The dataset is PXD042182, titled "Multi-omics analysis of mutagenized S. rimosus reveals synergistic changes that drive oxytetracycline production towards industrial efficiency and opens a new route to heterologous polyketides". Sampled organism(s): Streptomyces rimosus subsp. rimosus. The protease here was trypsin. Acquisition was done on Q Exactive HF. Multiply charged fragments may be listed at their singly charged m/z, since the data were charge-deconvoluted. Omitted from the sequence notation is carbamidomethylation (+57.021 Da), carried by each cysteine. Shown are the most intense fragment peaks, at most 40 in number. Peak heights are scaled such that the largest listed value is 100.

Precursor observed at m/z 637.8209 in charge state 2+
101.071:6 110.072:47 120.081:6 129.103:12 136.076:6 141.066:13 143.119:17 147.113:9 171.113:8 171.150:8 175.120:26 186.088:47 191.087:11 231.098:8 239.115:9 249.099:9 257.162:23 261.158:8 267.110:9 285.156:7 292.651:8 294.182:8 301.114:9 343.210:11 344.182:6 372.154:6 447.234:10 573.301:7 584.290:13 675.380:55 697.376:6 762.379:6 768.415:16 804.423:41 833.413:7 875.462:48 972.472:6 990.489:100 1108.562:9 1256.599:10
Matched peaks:
y9 990.489
y6 675.380
y8 875.462
b3 186.088
y7 804.423
y1 175.120
a4 257.162
int(AV-CO) 143.119
int(AV) 171.113
b4 285.156
imm Q 101.071
b11 972.472
Candidates, best first:
- GGAVDAEGTTLQR 99%
Modifications: none
Elemental formula: C51H87N17O21
Monoisotopic mass: 1273.6262 Da
Protein: Lytic transglycosylase (SRIMR7_31170, A0ABY3ZA27)
Protein positions: 134-146
Taxon: Streptomyces rimosus
Stretches of unproven order: G1-A3, G8-L11